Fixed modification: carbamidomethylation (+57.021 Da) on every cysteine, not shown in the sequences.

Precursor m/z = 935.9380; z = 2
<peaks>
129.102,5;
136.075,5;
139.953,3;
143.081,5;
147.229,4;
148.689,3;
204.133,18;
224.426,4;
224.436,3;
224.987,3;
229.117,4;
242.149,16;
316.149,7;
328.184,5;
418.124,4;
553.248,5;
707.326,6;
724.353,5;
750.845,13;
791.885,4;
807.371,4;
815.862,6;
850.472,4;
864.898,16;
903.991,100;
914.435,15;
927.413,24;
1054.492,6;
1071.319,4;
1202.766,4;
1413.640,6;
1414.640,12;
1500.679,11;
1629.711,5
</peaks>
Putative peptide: [Carbamyl]-VVESPDFSKDEDYLGK
Certainty: strong
Next best: none close
Modifications: carbamylation on the N-terminus
Chemical formula: C82H123N19O31
Theoretical neutral mass: 1869.8632 Da
Error: -1.0 ppm
Intensity explained: 43%
Precursor neutral mass: 1869.861 Da
Order not shown by the fragments: P5-F7, S8-D10, E11-L14, G15-K16
Interpreted peaks: y2 204.133, y6 724.353, y9 1054.492, y12 1413.640, y12^2+ 707.326, y13 1500.679, y13^2+ 750.845, y14 1629.711, y15^2+ 864.898, b1 143.081, b2 242.149, y1-18 129.102, parent-17^2+ 927.413, internal VES 316.149, immonium Y 136.075

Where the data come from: Material from Homo sapiens was analysed. Sample conditions: material: cells; strain: 143B.TK- and its rho0 derivative (mixed); method: SILAC labelling, Q Exactive; silac mix: rho0 cells versus parental 143B.TK- cells; fraction: pH 8. Proteolytic enzyme: trypsin. The data were collected using HCD fragmentation.